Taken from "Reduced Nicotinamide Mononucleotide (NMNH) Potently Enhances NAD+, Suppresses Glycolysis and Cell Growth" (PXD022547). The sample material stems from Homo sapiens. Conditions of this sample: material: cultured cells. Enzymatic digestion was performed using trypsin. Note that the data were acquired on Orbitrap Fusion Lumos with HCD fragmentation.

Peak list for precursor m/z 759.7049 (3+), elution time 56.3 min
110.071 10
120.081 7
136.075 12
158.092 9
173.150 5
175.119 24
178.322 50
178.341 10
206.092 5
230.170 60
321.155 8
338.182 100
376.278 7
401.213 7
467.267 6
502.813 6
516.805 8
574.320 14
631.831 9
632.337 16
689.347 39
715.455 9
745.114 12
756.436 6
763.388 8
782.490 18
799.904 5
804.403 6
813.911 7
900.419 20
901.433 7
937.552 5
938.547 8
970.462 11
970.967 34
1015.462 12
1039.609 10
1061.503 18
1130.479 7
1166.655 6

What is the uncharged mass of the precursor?
First m/z − 1.00728, then × 3: 2276.093 Da.

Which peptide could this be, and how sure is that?
1) (tmt)-WC(cam)K(tmt)VDDDFTAQDYR (very high, 99%)

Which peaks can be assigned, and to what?
* 120.081 = immonium F
* 136.075 = immonium Y
* 158.092 = y1-NH3+
* 175.119 = y1+
* 230.170 = tag ion
* 321.155 = y2-NH3+
* 338.182 = y2+
* 467.267 = b3++
* 516.805 = b4++
* 574.320 = b5++
* 631.831 = b6++
* 689.347 = b7++
* 804.403 = b9-H2O++
* 900.419 = y7+
* 970.462 = b12++
* 1130.479 = y9+

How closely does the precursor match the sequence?
The theoretical m/z is 759.7052, which gives an error of -0.4 ppm.

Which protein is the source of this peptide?
Cytokine receptor-like factor 3 (CRLF3, Q8IUI8), residues 199 to 212.

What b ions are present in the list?
b3, b4, b5, b6, b7 and b12.

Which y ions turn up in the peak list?
y1, y2, y7 and y9.